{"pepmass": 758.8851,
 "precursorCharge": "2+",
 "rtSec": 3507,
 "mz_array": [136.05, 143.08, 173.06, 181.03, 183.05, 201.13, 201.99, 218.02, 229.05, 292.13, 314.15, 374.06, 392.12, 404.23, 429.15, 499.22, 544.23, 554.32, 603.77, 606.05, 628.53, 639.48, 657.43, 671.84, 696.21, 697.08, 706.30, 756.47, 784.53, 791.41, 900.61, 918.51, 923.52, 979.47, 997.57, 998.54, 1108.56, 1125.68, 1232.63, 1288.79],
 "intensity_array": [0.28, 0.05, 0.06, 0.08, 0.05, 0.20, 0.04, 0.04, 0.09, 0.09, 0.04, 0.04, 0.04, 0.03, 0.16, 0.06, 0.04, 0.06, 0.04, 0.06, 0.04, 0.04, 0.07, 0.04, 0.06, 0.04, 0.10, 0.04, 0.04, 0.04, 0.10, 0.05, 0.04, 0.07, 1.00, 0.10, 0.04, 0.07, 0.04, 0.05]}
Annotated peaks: {"y_3 +FPR[+10.0083]": 429.15, "y_4 +D": 544.23, "y_6 +VL": 756.47, "y_8 +GS": 900.61, "y_9 +P": 997.57, "y_9 2+": 499.22, "y_10 +Q": 1125.68, "y_11 +Y": 1288.79, "b_2 +EV": 229.05, "b_3 +Y": 392.12, "y_5-H2O": 639.48, "y_9-H2O": 979.47, "y_10-NH3": 1108.56, "b_3-H2O": 374.06, "a_2": 201.13, "imm. Y": 136.05, "y_9 M+1": 998.54}
Putative peptide: EVYQPGSVLDFPR[+10.0083]
Certainty: firm
Mods: a heavy SILAC label on R13; Calculated mass: 1515.7597 Da; Share of listed intensity explained: 67%; Bonds covered: 7 of 12; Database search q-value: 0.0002; Source protein: Guanine nucleotide-binding protein-like 1 (GNL1, P36915); Organism: Homo sapiens; Neutral mass: 1515.756 Da; Residues whose order the peaks leave open: E1-V2, G6-S7, V8-L9, F11-R13

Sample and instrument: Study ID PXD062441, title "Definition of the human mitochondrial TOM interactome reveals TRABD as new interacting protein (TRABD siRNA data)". Organism(s): Homo sapiens. Sample details: strain: HEK293 Flp-In T-REx; material: whole cell lysate; medium: SILAC DMEM high glucose with 10% dialyzed FBS; time: 72 h after siRNA transfection; silac mix: TRABD siRNA versus non-targeting siRNA. The peptides come from proteins digested with trypsin. Instrument = Orbitrap Ascend; fragmentation = HCD. Low-resolution MS/MS; allow 0.5 m/z on fragment masses.